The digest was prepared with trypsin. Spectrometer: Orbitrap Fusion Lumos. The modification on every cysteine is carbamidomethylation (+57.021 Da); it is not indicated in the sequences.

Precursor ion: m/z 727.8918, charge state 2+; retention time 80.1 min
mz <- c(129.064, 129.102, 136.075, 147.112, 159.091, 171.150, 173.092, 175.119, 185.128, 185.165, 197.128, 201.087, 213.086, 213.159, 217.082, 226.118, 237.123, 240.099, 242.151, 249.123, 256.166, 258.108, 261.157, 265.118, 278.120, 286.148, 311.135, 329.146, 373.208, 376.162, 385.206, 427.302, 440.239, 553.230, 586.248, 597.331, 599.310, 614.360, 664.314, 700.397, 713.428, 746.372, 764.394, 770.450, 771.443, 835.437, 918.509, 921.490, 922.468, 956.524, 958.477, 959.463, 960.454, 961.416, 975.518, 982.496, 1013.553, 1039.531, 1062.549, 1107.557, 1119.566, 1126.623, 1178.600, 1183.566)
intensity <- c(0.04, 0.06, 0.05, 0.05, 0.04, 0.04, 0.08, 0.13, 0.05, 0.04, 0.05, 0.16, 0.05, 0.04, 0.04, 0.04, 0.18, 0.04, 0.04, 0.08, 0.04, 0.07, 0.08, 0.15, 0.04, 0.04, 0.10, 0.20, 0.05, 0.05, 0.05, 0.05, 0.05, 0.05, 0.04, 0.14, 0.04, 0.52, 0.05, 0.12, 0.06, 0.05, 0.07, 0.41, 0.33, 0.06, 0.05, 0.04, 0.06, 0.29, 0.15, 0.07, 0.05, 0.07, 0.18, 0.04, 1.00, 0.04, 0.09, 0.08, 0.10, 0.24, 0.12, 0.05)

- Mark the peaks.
  y(9) (1013.553), y(5) (614.360), y(7) (770.450), y(8) (956.524), y(10) (1126.623), b(3) (329.146), b(2) (201.087), y(5)-NH3 (597.331), y(1) (175.119), b(3)-H2O (311.135), a(2) (173.092), int EQ (258.108), y(6) (713.428), int VP (197.128), y(2)-NH3 (286.148), int EQ-H2O (240.099), int QI (242.151), Imm-W (159.091)

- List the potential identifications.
  AEQIGWGVPTIQR (firm)

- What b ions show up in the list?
  b2 and b3.

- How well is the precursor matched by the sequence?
  Theory gives m/z 727.8912; the error is then +0.9 ppm.

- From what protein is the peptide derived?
  Constitutive coactivator of PPAR-gamma-like protein 1 homolog (g.31302, A0A1B6ETS8, Cuerna arida), residues 338 to 350.

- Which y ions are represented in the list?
  y1, y5, y6, y7, y8, y9 and y10.